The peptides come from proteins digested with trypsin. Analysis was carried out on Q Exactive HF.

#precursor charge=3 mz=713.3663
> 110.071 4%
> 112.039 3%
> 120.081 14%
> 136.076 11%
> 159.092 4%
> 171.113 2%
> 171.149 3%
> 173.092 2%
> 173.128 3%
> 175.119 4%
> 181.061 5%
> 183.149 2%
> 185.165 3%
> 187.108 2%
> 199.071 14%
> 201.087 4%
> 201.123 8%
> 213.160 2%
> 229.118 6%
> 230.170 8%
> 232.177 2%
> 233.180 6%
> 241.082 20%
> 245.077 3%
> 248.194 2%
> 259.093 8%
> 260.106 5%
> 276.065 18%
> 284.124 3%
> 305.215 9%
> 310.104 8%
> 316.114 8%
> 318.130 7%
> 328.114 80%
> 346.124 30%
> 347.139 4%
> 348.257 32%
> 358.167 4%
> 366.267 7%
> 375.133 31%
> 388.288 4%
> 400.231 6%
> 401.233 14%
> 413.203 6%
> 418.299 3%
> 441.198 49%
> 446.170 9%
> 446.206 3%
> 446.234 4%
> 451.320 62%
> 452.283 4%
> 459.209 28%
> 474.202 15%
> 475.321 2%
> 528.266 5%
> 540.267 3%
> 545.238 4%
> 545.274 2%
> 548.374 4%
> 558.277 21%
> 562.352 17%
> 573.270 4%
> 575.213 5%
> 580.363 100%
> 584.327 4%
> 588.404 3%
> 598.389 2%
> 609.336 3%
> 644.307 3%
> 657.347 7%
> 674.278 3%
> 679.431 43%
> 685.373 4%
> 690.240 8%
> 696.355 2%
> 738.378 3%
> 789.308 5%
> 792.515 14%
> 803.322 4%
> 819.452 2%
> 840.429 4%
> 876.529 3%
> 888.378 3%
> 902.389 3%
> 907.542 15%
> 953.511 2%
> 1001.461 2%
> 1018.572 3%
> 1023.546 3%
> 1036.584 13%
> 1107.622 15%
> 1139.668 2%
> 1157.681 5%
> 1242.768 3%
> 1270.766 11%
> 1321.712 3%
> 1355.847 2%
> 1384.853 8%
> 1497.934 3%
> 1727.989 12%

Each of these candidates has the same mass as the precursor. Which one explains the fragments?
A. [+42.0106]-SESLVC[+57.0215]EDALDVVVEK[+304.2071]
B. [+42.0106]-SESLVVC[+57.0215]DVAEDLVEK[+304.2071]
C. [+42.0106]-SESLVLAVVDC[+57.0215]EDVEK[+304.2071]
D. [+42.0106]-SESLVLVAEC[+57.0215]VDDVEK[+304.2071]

B, i.e. [+42.0106]-SESLVVC[+57.0215]DVAEDLVEK[+304.2071].

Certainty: 99%
Peak annotations:
  580.363 y2
  328.114 b3-H2O
  451.320 y1
  441.198 b4-H2O
  679.431 y3
  375.133 internal VC[+57.0215]D
  346.124 b3
  459.209 b4
  558.277 b5
  241.082 b2-H2O
  276.065 internal C[+57.0215]D
  562.352 y2-H2O
  1107.622 y7
  907.542 y5
  474.202 internal VVC[+57.0215]D
  792.515 y4
  1036.584 y6
  305.215 intact tag
  446.170 internal C[+57.0215]DVA
  201.123 internal SL
  259.093 b2
  316.114 internal AED
  657.347 b6
  318.130 a3
  229.118 internal DL
  260.106 internal VC[+57.0215]
  201.087 internal AE
  185.165 internal LV-CO
  245.077 internal ED
  173.128 internal SL-CO
  1321.712 y9
  1018.572 y6-H2O
  540.267 b5-H2O
  213.160 internal LV
  173.092 internal AE-CO
  171.113 internal VA